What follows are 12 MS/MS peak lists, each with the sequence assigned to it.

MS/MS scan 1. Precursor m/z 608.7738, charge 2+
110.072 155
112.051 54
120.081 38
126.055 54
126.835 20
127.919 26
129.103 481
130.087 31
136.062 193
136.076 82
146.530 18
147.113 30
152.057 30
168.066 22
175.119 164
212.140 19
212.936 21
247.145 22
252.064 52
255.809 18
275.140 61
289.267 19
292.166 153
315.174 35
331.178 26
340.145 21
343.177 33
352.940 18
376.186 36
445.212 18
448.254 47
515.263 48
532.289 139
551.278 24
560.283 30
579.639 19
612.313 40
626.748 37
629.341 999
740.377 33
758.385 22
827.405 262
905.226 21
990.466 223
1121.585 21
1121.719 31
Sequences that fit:
1) KYS[+79.9663]EPPPYR (0.99)
Precursor error: +0.4 ppm | Protein match: C2 domain-containing protein (A0A913XMQ4) | Species: Exaiptasia diaphana | Order not shown by the fragments: K1-Y2, P6-Y8
Ions assigned:
| m/z | ion |
|---|---|
| 136.076 | Y immonium |
| 175.119 | y1 |
| 275.140 | b2-17 |
| 292.166 | b2 |
| 315.174 | y5^2+ |
| 515.263 | y4-17 |
| 532.289 | y4 |
| 612.313 | y5-17 |
| 629.341 | y5 |
| 740.377 | y6-18 |
| 758.385 | y6 |
| 827.405 | y7-98 |
| 990.466 | y8-98 |

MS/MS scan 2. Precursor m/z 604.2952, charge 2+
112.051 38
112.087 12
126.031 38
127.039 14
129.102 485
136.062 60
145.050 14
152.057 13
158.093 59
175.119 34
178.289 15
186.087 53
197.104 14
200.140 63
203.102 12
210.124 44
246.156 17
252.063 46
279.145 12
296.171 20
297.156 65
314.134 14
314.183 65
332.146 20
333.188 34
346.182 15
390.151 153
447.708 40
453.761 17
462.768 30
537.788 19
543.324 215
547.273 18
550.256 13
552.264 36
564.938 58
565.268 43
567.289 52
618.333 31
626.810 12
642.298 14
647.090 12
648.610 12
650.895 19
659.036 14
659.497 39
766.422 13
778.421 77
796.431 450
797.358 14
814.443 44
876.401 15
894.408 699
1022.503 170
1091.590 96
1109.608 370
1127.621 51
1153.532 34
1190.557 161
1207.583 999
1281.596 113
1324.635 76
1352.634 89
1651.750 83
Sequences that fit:
1) NAKPSS[+79.9663]PLSAR (0.90)
2) NAKPS[+79.9663]SPLSAR (0.10)
The peaks do not settle the modification site.
Precursor error: +0.0 ppm | Protein match: Uncharacterized protein (A0A913XPY2) | Species: Exaiptasia diaphana | Order not shown by the fragments: S5-S6, P7-L8
Ions assigned under the best match:
| m/z | ion |
|---|---|
| 112.087 | R-17 immonium |
| 158.093 | a2 |
| 175.119 | y1 |
| 186.087 | b2 |
| 246.156 | y2 |
| 296.171 | b3-18 |
| 297.156 | b3-17 |
| 314.183 | b3 |
| 333.188 | y3 |
| 447.708 | y8^2+ |
| 462.768 | y9-98^2+ |
| 543.324 | y5 |
| 547.273 | y10^2+ |
| 567.289 | b6-98 |
| 796.431 | y8-98 |
| 797.358 | y7 |
| 876.401 | y8-18 |
| 894.408 | y8 |
| 1022.503 | y9 |
| 1207.583 | parent |

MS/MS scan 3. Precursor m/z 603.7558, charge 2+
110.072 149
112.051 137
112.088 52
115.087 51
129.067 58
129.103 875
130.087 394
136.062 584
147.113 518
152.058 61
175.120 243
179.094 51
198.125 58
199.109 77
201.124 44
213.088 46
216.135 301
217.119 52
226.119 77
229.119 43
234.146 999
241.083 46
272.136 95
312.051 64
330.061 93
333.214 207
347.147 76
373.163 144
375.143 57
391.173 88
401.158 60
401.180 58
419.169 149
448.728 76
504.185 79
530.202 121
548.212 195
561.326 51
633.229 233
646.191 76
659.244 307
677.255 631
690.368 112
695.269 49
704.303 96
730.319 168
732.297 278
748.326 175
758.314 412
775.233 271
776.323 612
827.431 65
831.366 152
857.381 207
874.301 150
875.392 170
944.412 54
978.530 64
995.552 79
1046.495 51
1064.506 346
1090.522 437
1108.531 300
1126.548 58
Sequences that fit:
1) [-17.0265]-QTS[+79.9663]HEEVVSK (0.98)
Precursor error: +0.4 ppm | Protein match: SAP domain-containing protein (A0A913X0B7) | Species: Exaiptasia diaphana | Order not shown by the fragments: Q1-T2
Ions assigned:
| m/z | ion |
|---|---|
| 110.072 | H immonium |
| 129.103 | y1-18 |
| 130.087 | y1-17 |
| 147.113 | y1 |
| 201.124 | internal-EV-28 |
| 213.088 | b2 |
| 216.135 | y2-18 |
| 217.119 | y2-17 |
| 229.119 | internal-EV |
| 234.146 | y2 |
| 333.214 | y3 |
| 419.169 | b4-98 |
| 448.728 | y8-98^2+ |
| 548.212 | b5-98 |
| 561.326 | y5 |
| 646.191 | b5 |
| 677.255 | b6-98 |
| 690.368 | y6 |
| 775.233 | b6 |
| 776.323 | b7-98 |
| 827.431 | y7 |
| 874.301 | b7 |
| 875.392 | b8-98 |

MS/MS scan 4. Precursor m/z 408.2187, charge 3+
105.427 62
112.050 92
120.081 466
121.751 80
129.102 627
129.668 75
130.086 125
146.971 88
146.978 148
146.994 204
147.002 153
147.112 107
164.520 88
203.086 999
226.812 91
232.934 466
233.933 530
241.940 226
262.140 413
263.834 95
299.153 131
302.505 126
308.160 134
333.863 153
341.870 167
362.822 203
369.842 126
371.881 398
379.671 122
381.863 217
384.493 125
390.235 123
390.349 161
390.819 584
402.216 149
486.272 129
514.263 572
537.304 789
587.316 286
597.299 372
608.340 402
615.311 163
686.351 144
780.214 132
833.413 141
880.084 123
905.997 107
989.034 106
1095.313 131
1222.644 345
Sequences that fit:
1) LRDETAFKDK (0.99)
Precursor error: -0.9 ppm | Protein match: Uncharacterized protein (A0A913WWE5) | Species: Exaiptasia diaphana | Order not shown by the fragments: L1-E4
Ions assigned:
| m/z | ion |
|---|---|
| 120.081 | F immonium |
| 129.102 | y1-18 |
| 130.086 | y1-17 |
| 147.112 | y1 |
| 262.140 | y2 |
| 299.153 | b5-18^2+ |
| 308.160 | b5^2+ |
| 390.235 | y3 |
| 402.216 | parent-18^3+ |
| 486.272 | a4 |
| 514.263 | b4 |
| 537.304 | y4 |
| 587.316 | a5 |
| 597.299 | b5-18 |
| 608.340 | y5 |
| 615.311 | b5 |
| 686.351 | b6 |
| 833.413 | b7 |
| 1222.644 | parent |

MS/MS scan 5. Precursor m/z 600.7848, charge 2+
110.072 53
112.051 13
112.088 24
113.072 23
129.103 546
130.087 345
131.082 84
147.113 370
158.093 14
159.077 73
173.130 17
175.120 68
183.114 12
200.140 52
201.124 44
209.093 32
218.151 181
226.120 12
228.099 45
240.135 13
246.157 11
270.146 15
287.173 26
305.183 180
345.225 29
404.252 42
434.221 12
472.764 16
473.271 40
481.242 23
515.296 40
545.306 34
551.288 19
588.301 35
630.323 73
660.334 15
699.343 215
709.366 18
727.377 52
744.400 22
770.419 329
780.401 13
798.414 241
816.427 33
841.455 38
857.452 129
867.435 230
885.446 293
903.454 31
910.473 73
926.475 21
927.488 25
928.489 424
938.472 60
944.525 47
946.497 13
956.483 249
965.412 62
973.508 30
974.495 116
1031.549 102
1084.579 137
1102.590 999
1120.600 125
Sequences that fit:
1) ASSLRDS[+79.9663]VSAK (0.99)
Precursor error: +0.3 ppm | Protein match: 40S ribosomal protein S6 (A0A913XHB6) | Species: Exaiptasia diaphana | Order not shown by the fragments: A1-S2, S3-R5
Ions assigned:
| m/z | ion |
|---|---|
| 112.088 | R-17 immonium |
| 129.103 | y1-18 |
| 130.087 | y1-17 |
| 131.082 | a2 |
| 147.113 | y1 |
| 159.077 | b2 |
| 200.140 | y2-18 |
| 201.124 | y2-17 |
| 218.151 | y2 |
| 228.099 | b3-18 |
| 287.173 | y3-18 |
| 305.183 | y3 |
| 404.252 | y4 |
| 472.764 | y9-98^2+ |
| 473.271 | y5-98 |
| 515.296 | b5 |
| 588.301 | y6-98 |
| 630.323 | b6 |
| 699.343 | b7-98 |
| 744.400 | y7-98 |
| 798.414 | b8-98 |
| 885.446 | b9-98 |
| 944.525 | y9-98 |
| 956.483 | b10-98 |
| 965.412 | b9-18 |
| 1031.549 | y10-98 |

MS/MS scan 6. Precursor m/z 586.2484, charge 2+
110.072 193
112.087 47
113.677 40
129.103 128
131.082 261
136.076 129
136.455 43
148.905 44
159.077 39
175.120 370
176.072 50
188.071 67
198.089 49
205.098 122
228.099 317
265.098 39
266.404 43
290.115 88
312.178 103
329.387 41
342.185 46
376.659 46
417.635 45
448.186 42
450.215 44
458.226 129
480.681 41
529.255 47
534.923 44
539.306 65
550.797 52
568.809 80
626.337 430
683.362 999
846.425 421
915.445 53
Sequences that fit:
1) SAS[+79.9663]YGSNLHR (0.98)
Precursor error: +0.3 ppm | Order not shown by the fragments: S1-A2, N7-L8
Ions assigned:
| m/z | ion |
|---|---|
| 110.072 | H immonium |
| 112.087 | R-17 immonium |
| 131.082 | a2 |
| 136.076 | Y immonium |
| 159.077 | b2 |
| 175.120 | y1 |
| 228.099 | b3-98 |
| 312.178 | y2 |
| 342.185 | y6^2+ |
| 448.186 | b5-98 |
| 458.226 | y8-98^2+ |
| 539.306 | y4 |
| 626.337 | y5 |
| 683.362 | y6 |
| 846.425 | y7 |
| 915.445 | y8-98 |

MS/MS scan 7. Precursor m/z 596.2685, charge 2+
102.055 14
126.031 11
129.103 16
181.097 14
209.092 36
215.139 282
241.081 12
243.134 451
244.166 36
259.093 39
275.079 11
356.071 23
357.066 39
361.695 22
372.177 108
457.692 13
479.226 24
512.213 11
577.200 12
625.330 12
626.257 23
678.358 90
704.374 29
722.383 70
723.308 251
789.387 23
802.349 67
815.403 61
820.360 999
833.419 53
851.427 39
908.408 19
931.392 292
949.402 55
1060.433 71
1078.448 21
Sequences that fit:
1) IEEPPNTS[+79.9663]PK (0.85)
2) IEEPPNT[+79.9663]SPK (0.15)
The peaks do not settle the modification site.
Precursor error: +0.3 ppm | Protein match: Nuclear pore complex protein Nup160 (A0A913X005) | Species: Exaiptasia diaphana | Order not shown by the fragments: T7-S8, P9-K10
Ions assigned under the best match:
| m/z | ion |
|---|---|
| 102.055 | E immonium |
| 129.103 | y1-18 |
| 215.139 | a2 |
| 241.081 | internal-EE-18 |
| 243.134 | b2 |
| 244.166 | y2 |
| 259.093 | internal-EE |
| 361.695 | y7-98^2+ |
| 372.177 | b3 |
| 512.213 | y4 |
| 577.200 | internal-PPNTS[+79.9663] |
| 625.330 | y6-98 |
| 626.257 | y5 |
| 722.383 | y7-98 |
| 723.308 | y6 |
| 802.349 | y7-18 |
| 820.360 | y7 |
| 851.427 | y8-98 |
| 931.392 | y8-18 |
| 949.402 | y8 |
| 1060.433 | y9-18 |
| 1078.448 | y9 |

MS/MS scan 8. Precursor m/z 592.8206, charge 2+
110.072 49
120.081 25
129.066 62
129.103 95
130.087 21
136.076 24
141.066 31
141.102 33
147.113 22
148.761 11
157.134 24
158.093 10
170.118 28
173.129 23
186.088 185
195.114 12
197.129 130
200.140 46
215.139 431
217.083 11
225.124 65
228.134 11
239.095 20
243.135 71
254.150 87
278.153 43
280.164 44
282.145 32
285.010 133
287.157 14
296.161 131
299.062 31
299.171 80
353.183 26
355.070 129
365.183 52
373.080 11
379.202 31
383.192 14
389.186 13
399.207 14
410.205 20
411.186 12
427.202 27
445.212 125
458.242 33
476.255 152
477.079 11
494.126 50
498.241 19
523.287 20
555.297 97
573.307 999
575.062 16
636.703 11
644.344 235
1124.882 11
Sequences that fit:
1) EIANLAPPTMK (0.99)
Precursor error: -0.4 ppm | Protein match: Actin (A0A913Y8A7) | Species: Exaiptasia diaphana | Order not shown by the fragments: E1-I2, A3-L5
Ions assigned:
| m/z | ion |
|---|---|
| 129.103 | y1-18 |
| 130.087 | y1-17 |
| 147.113 | y1 |
| 158.093 | internal-AN-28 |
| 186.088 | internal-AN |
| 195.114 | internal-PP |
| 200.140 | internal-NL-28 |
| 215.139 | a2 |
| 225.124 | b2-18 |
| 228.134 | internal-NL |
| 243.135 | b2 |
| 278.153 | y2 |
| 287.157 | y5^2+ |
| 296.161 | b3-18 |
| 299.171 | internal-IAN |
| 379.202 | y3 |
| 410.205 | b4-18 |
| 411.186 | b4-17 |
| 427.202 | internal-PPTM |
| 458.242 | y4-18 |
| 476.255 | y4 |
| 523.287 | b5-18 |
| 555.297 | y5-18 |
| 573.307 | y5 |
| 644.344 | y6 |

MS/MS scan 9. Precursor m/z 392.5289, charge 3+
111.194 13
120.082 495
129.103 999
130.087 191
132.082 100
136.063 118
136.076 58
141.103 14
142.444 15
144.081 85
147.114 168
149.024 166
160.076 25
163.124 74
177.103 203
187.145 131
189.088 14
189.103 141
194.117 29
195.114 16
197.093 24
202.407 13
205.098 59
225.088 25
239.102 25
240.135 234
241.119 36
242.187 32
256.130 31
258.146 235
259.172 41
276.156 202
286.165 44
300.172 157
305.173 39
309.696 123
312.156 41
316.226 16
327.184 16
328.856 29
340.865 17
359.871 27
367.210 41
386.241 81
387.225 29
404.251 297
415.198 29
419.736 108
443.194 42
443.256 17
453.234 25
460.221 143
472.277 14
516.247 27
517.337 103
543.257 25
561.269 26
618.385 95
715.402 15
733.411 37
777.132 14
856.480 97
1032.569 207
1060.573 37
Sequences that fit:
1) S[+79.9663]FKDTLKEK (0.99)
Precursor error: +1.2 ppm | Protein match: Class II aldolase/adducin N-terminal domain-containing protein (A0A913WXJ3) | Species: Exaiptasia diaphana | Order not shown by the fragments: S1-K3
Ions assigned:
| m/z | ion |
|---|---|
| 120.082 | F immonium |
| 129.103 | y1-18 |
| 130.087 | y1-17 |
| 147.114 | y1 |
| 194.117 | y3-17^2+ |
| 258.146 | y2-18 |
| 259.172 | y4^2+ |
| 276.156 | y2 |
| 309.696 | y5^2+ |
| 359.871 | parent-98^3+ |
| 367.210 | y6^2+ |
| 386.241 | y3-18 |
| 387.225 | y3-17 |
| 404.251 | y3 |
| 460.221 | b4-98 |
| 472.277 | internal-TLKE |
| 517.337 | y4 |
| 561.269 | b5-98 |
| 618.385 | y5 |
| 715.402 | y6-18 |
| 733.411 | y6 |

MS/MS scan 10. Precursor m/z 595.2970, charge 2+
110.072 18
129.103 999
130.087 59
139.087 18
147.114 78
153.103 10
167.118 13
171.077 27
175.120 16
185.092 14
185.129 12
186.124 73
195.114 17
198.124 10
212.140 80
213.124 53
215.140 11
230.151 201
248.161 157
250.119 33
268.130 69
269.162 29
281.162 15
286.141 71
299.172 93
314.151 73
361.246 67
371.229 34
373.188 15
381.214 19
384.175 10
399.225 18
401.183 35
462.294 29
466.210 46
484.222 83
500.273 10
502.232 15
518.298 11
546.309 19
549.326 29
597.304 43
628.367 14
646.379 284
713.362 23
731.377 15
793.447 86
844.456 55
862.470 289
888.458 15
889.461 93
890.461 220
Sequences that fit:
1) TKS[+79.9663]FPSTITK (0.95)
Precursor error: +0.2 ppm | Protein match: Rho GTPase-activating protein 32-like (A0A913Y6I9) | Species: Exaiptasia diaphana | Order not shown by the fragments: T1-K2
Ions assigned:
| m/z | ion |
|---|---|
| 129.103 | y1-18 |
| 130.087 | y1-17 |
| 147.114 | y1 |
| 185.092 | internal-PS |
| 212.140 | b2-18 |
| 213.124 | b2-17 |
| 215.140 | internal-TI |
| 230.151 | b2 |
| 248.161 | y2 |
| 268.130 | internal-PST-18 |
| 286.141 | internal-PST |
| 299.172 | b3-98 |
| 361.246 | y3 |
| 399.225 | internal-PSTI |
| 462.294 | y4 |
| 500.273 | internal-PSTIT |
| 546.309 | parent-98^2+ |
| 549.326 | y5 |
| 628.367 | y6-18 |
| 646.379 | y6 |
| 731.377 | b7-98 |
| 793.447 | y7 |
| 844.456 | b8-98 |
| 862.470 | y8-98 |

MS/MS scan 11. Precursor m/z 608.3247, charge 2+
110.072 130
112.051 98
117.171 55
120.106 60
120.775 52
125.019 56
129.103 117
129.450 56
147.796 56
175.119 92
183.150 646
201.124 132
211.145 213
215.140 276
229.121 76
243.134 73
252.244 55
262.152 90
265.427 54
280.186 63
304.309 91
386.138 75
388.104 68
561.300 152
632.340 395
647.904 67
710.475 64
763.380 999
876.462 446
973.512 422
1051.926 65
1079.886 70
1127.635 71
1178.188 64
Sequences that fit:
1) IEPIMAGLESR (0.99)
Precursor error: +1.6 ppm | Protein match: Uncharacterized protein (A0A913WWE5) | Species: Exaiptasia diaphana | Order not shown by the fragments: I1-E2, G7-E9
Ions assigned:
| m/z | ion |
|---|---|
| 175.119 | y1 |
| 183.150 | internal-PI-28 |
| 211.145 | internal-PI |
| 215.140 | a2 |
| 243.134 | b2 |
| 262.152 | y2 |
| 561.300 | y5 |
| 632.340 | y6 |
| 763.380 | y7 |
| 876.462 | y8 |
| 973.512 | y9 |

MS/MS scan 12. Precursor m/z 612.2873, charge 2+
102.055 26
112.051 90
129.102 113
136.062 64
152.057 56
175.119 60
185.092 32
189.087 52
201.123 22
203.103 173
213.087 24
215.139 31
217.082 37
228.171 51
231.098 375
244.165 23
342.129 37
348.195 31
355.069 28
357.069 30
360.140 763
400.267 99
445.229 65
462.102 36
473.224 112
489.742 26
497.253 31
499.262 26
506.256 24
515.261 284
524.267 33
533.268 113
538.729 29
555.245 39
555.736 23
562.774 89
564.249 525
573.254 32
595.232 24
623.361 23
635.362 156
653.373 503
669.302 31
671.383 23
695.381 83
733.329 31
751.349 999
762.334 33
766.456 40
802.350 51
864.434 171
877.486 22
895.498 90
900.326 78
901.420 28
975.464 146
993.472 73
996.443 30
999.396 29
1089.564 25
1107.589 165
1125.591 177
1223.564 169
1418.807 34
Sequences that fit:
1) TEEIPSS[+79.9663]PKR (0.85)
2) TEEIPS[+79.9663]SPKR (0.10)
The peaks do not settle the modification site.
Precursor error: +0.5 ppm | Protein match: Symplekin (A0A913WNZ0) | Species: Exaiptasia diaphana | Order not shown by the fragments: T1-E2, P5-S7, P8-K9
Ions assigned under the best match:
| m/z | ion |
|---|---|
| 102.055 | E immonium |
| 175.119 | y1 |
| 185.092 | internal-PS |
| 203.103 | a2 |
| 213.087 | b2-18 |
| 231.098 | b2 |
| 342.129 | b3-18 |
| 360.140 | b3 |
| 400.267 | y3 |
| 445.229 | a4 |
| 473.224 | b4 |
| 653.373 | y6-98 |
| 751.349 | y6 |
| 766.456 | y7-98 |
| 864.434 | y7 |
| 895.498 | y8-98 |
| 975.464 | y8-18 |
| 993.472 | y8 |
| 1223.564 | parent |

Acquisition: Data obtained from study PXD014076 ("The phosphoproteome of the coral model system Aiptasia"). Biological source: Exaiptasia diaphana. Recorded for this sample: material: whole anemones; extract: TiO2 phosphopeptide enrichment after high pH fractionation. Enzymatic digestion was performed using trypsin. Fragment peaks have been charge-reduced to 1+ wherever their charge could be determined.